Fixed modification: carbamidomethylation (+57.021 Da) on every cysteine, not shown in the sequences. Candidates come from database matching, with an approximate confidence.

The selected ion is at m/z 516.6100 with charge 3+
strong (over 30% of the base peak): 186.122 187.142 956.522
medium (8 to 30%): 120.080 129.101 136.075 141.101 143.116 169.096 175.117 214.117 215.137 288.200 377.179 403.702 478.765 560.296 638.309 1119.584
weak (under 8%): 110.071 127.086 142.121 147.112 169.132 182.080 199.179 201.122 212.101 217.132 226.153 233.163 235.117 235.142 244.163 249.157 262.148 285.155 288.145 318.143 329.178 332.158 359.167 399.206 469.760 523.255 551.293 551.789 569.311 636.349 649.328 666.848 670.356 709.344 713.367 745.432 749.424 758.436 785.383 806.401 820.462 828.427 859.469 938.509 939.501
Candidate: TINVYPNFRPTPK at M+1
Match confidence: fairly high, 85%
PTMs: none | Formula: C72H111N19O19 | Bond coverage: 8 of 12 | From protein: NADH dehydrogenase [ubiquinone] 1 beta subcomplex subunit 4 (NDUFB4, O95168) | Taxon: Homo sapiens | Observed mass: 1546.808 Da (M+1 peak)
Labelled peaks:
y1 147.112
y2 244.163
y6 745.432
y7 859.469
y8 956.522
y8^2+ 478.765
y9 1119.584
y9^2+ 560.296
y11^2+ 666.848
b2 215.137
b3 329.178
y1-18 129.101
y2-18 226.153
y8-18 938.509
y8-17 939.501
y8-18^2+ 469.760
y9-18^2+ 551.293
b6-18 670.356
a2 187.142
int(NV-28) 186.122
int(PN) 212.101
int(NV) 214.117
int(PNF) 359.167
int(NVY) 377.179
int(PNFRPT) 713.367
immonium F 120.080
immonium Y 136.075

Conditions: The sample was obtained from Homo sapiens. Peptides were generated by digestion with trypsin. Fragmentation: HCD.